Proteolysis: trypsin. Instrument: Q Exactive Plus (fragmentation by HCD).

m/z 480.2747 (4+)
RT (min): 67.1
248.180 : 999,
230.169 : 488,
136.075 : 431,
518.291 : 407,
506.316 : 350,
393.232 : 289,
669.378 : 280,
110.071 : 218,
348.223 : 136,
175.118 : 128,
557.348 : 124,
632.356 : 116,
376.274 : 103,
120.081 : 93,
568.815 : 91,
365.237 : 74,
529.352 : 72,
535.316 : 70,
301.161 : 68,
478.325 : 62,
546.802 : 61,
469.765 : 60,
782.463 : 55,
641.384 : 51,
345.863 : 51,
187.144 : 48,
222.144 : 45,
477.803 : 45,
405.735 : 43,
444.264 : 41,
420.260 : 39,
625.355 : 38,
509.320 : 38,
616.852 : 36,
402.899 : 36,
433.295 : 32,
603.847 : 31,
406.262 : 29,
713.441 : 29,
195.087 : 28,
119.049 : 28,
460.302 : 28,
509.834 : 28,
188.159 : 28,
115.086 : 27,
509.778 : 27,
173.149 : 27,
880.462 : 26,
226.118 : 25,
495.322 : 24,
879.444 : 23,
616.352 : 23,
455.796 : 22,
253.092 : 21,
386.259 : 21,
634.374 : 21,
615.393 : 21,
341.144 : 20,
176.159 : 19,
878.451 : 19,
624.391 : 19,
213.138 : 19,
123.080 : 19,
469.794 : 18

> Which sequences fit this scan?
[+229.1629]-YLYLTPQDYK[+229.1629]R
Confidence: 99%

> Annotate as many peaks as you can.
230.169 (cleaved tag), 136.075 (imm. Y), 518.291 (y6++), 506.316 (b2+), 393.232 (b1+), 669.378 (b3+), 348.223 (y3++), 175.118 (y1+), 568.815 (y7++), 365.237 (a1+), 478.325 (a2+), 469.765 (y5++), 782.463 (b4+), 641.384 (a3+), 345.863 (y6+++), 405.735 (y4++), 625.355 (y8++), 509.778 (y6-NH3++), 226.118 (internal PQ), 616.352 (y8-H2O++), 341.144 (internal PQD)

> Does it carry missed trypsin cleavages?
1 (after K10).

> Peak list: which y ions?
y1, y3, y4, y5, y6, y7 and y8.

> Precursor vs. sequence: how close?
Error in ppm: -3.6 (calculated m/z 480.2764).